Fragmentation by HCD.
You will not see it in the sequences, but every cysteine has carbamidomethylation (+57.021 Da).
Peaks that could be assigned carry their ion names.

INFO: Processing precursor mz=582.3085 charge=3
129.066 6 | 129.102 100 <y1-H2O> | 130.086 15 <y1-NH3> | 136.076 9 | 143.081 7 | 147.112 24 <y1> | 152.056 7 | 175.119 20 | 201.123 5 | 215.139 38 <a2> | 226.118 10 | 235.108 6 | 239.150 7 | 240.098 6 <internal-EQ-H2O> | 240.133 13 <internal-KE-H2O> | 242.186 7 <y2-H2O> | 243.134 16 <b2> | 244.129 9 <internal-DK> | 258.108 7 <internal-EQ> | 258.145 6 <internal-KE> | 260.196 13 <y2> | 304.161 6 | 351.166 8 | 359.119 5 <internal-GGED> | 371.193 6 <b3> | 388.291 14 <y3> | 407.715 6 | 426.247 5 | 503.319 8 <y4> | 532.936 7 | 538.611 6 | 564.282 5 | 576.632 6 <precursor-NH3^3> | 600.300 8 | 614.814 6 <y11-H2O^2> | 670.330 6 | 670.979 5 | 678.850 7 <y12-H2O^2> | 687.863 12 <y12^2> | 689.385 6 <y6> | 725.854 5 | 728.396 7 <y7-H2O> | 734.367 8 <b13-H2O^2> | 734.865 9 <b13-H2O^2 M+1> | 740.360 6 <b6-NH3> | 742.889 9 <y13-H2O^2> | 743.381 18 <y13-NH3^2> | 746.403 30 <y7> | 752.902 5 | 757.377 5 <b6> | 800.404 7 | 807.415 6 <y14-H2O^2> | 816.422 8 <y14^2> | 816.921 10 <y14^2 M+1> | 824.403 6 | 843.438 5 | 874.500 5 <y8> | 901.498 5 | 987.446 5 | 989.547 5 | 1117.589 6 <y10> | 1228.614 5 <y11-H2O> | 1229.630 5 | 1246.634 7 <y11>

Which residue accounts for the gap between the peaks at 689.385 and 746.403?
Gap 57.018: glycine (G), residue mass 57.021.

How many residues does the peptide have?
Length: 15 residues.

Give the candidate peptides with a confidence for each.
1. IEQKEENKGGEDKLK	99%

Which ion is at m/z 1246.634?
m/z 1246.634 represents y11, namely the last 11 residues (EENKGGEDKLK), charge 1+.

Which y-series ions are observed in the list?
y1, y2, y3, y4, y6, y7, y8, y10, y11, y12 and y14.